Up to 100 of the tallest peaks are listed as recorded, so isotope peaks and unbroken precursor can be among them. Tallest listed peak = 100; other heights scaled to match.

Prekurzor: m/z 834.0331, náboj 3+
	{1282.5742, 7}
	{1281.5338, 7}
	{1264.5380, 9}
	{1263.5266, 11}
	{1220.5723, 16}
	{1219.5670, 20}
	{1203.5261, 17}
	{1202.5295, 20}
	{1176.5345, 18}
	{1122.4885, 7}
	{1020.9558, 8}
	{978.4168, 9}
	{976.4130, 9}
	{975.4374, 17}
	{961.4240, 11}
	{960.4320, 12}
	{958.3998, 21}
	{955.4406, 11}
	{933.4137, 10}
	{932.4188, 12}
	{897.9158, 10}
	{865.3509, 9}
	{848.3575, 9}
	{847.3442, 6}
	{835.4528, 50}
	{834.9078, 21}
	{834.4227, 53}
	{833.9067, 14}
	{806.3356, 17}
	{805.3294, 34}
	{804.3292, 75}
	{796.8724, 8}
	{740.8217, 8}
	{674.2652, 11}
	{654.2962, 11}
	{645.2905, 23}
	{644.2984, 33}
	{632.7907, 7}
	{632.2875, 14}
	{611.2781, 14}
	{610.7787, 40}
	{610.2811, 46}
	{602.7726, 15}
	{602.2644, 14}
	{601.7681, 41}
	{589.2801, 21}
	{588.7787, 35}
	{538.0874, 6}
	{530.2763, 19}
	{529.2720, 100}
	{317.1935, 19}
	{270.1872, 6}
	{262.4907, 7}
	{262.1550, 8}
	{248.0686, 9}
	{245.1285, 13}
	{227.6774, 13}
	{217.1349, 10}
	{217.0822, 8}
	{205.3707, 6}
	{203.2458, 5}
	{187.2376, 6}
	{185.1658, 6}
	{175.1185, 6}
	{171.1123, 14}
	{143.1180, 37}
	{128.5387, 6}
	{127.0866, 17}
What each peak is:
143.1180 → a2
171.1123 → b2
175.1185 → y1
217.0822 → internal SE
217.1349 → internal PF-CO
245.1285 → internal PF
248.0686 → internal SC(+57.02)
317.1935 → y3
529.2720 → y5
530.2763 → y5 M+1
601.7681 → y10-NH3++
602.2644 → y10-NH3++ M+1
610.2811 → y10++
610.7787 → y10++ M+1
611.2781 → y10++ M+2
644.2984 → y6
645.2905 → y11-NH3++
804.3292 → y7
805.3294 → y7 M+1
806.3356 → y7 M+2
847.3442 → b8-H2O
865.3509 → b8
958.3998 → y8-NH3
960.4320 → b9-H2O
975.4374 → y8
1122.4885 → y9
1202.5295 → y10-NH3
1203.5261 → y10-NH3 M+1
1219.5670 → y10
1220.5723 → y10 M+1
1263.5266 → b12-H2O
1264.5380 → b12-H2O M+1
1281.5338 → b12
Interpretation: GISC(+57.02)MNTTLSESPFK(+43.01)C(+57.02)DPDAAR
Probability correct: 0.40
Alternatives: nothing close
Precursor neutral mass: 2499.077 Da

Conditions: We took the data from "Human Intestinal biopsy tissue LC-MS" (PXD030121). Source species: Homo sapiens. Recorded for this sample: material: colon biopsy tissue; clinical group: severe ulcerative colitis; treatment: none (no infliximab history). The protease here was trypsin. Spectra were recorded on Orbitrap Exploris 480 using HCD fragmentation.